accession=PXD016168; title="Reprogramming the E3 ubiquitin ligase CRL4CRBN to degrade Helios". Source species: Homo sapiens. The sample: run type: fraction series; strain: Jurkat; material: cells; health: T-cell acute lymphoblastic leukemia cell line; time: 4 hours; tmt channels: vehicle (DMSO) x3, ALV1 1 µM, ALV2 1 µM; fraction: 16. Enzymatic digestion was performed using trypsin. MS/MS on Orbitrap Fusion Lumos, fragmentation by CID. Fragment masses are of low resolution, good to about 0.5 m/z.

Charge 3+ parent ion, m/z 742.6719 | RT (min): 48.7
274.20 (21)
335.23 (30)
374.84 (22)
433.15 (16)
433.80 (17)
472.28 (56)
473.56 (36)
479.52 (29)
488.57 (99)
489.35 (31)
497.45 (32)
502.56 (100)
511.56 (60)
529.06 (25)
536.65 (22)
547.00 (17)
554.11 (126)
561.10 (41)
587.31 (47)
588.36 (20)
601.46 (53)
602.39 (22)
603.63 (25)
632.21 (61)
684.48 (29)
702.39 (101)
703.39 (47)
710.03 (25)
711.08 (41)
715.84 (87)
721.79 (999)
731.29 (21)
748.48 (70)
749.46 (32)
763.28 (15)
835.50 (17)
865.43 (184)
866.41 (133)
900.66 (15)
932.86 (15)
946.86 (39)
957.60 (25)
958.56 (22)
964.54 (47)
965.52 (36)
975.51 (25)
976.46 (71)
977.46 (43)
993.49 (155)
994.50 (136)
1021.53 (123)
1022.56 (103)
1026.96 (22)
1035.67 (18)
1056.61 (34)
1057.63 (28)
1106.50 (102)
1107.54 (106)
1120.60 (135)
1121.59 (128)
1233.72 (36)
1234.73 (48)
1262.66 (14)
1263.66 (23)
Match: [TMT6plex]-EELM[Oxidation]SEGVIQYDDHC[Carbamidomethyl]R
Probability correct: 0.99
PTMs: a TMT 6/10/11-plex tag on the N-terminus, oxidation on M4 and carbamidomethylation on C15
Precursor mass error: +0.3 ppm
Backbone bonds with an ion: 12 of 15
Source protein: Nucleosome-remodeling factor subunit BPTF (BPTF, Q12830)
Location: 379-394
Taxon: Homo sapiens
Measured neutral mass: 2224.994 Da
Order taken from the database: E1-L3, C15-R16
Explained peaks: 865.43 [y6] | 993.49 [y7] | 1120.60 [b8] | 554.11 [y8²⁺] | 1021.53 [b7] | 1106.50 [y8] | 702.39 [y5] | 976.46 [y7-NH3] | 748.48 [b4] | 472.28 [y3] | 601.46 [b3] | 703.39 [y5 M+1] | 587.31 [y4] | 964.54 [b6] | 977.46 [y7-NH3 M+1] | 561.10 [b8²⁺] | 1233.72 [b9] | 965.52 [b6 M+1] | 497.45 [y7²⁺] | 749.46 [b4 M+1] | 335.23 [y2] | 975.51 [y7-H2O] | 602.39 [b3 M+1] | 588.36 [y4 M+1] | 835.50 [b5] | 1262.66 [y10]